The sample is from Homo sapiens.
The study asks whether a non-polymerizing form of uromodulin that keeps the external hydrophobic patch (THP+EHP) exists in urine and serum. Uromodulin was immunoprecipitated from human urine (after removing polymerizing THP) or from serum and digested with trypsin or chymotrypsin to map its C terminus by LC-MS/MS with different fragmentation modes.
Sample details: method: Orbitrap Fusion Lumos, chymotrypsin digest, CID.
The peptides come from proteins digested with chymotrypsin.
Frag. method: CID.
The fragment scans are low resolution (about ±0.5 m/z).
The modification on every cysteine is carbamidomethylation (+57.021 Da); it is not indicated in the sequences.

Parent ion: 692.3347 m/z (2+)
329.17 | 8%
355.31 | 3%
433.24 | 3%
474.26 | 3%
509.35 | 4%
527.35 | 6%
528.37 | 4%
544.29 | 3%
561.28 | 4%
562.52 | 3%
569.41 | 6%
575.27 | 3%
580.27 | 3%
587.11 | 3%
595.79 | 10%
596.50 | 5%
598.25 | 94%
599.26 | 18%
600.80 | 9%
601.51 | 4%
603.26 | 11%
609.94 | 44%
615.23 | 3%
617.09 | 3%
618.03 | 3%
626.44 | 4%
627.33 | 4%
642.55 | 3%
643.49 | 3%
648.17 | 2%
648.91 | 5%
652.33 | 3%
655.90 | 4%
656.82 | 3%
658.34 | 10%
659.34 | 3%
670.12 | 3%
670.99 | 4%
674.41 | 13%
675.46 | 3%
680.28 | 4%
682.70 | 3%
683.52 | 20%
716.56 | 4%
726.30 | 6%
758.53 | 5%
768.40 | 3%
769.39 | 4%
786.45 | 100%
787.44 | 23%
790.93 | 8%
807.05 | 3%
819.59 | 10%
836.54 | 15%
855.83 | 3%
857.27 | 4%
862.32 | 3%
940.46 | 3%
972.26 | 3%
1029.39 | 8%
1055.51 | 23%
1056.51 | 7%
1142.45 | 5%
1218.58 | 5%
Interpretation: KILGDMQPGDYF
Probability: 0.99
Next best: none found
Mods: none
Precursor error: +0.6 ppm
Backbone bonds with an ion: 8 of 11
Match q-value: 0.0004
Protein: Inter-alpha-trypsin inhibitor heavy chain H1 (ITIH1, P19827)
Observed mass: 1382.655 Da
Ion assignments: {"y2+": 329.17, "y5+": 598.25, "y6+": 726.30, "y7+": 857.27, "y9+": 1029.39, "y10+": 1142.45, "b3+": 355.31, "b5+": 527.35, "b6+": 658.34, "b7+": 786.45, "b9+": 940.46, "b10+": 1055.51, "b11+": 1218.58, "b11++": 609.94, "y5-H2O+": 580.27, "b5-H2O+": 509.35, "b7-H2O+": 768.40, "b7-NH3+": 769.39, "b11-H2O++": 600.80, "precursor-H2O++": 683.52, "y5+ M+1": 599.26, "b6+ M+1": 659.34, "b7+ M+1": 787.44, "b10+ M+1": 1056.51}